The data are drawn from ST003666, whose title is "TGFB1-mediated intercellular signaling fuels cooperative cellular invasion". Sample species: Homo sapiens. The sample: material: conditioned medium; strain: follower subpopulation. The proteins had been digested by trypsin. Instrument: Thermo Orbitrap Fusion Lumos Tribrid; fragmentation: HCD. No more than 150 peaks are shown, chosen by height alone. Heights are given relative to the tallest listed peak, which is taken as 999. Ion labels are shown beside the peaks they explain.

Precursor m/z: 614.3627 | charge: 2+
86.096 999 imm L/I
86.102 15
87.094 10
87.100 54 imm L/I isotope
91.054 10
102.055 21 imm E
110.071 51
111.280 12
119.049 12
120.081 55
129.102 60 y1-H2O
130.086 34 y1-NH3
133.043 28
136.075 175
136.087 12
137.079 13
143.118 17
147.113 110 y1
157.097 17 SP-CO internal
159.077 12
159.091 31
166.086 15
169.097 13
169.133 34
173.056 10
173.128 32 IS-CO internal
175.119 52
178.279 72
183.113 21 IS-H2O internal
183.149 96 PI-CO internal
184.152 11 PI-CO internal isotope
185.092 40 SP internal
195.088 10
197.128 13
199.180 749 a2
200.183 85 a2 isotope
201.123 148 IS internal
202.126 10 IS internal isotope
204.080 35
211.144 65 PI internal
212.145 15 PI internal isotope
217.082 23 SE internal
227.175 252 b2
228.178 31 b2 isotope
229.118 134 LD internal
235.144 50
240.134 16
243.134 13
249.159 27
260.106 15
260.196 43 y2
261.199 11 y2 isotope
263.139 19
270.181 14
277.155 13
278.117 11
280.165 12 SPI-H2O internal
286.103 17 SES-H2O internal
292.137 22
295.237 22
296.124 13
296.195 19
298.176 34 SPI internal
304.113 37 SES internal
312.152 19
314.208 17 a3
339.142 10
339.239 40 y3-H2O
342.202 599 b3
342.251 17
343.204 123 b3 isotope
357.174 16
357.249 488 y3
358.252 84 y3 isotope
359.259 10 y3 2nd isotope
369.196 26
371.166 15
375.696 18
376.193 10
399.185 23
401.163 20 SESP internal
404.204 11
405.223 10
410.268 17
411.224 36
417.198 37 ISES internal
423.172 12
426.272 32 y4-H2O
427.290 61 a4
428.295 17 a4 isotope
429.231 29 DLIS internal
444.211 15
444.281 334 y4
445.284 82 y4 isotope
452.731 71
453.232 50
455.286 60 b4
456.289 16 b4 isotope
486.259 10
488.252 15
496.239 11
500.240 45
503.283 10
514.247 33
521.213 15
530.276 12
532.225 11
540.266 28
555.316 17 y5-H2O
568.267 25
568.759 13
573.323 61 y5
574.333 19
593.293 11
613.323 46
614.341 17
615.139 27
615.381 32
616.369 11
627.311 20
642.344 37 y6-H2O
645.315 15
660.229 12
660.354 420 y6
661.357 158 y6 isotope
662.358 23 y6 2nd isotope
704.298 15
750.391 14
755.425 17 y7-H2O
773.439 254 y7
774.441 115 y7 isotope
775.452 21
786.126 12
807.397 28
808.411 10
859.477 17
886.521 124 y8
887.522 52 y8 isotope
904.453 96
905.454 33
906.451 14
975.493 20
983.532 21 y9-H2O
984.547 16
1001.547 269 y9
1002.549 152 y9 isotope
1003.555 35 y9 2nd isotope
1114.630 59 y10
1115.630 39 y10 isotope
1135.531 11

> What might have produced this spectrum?
ILDLISESPIK (99%)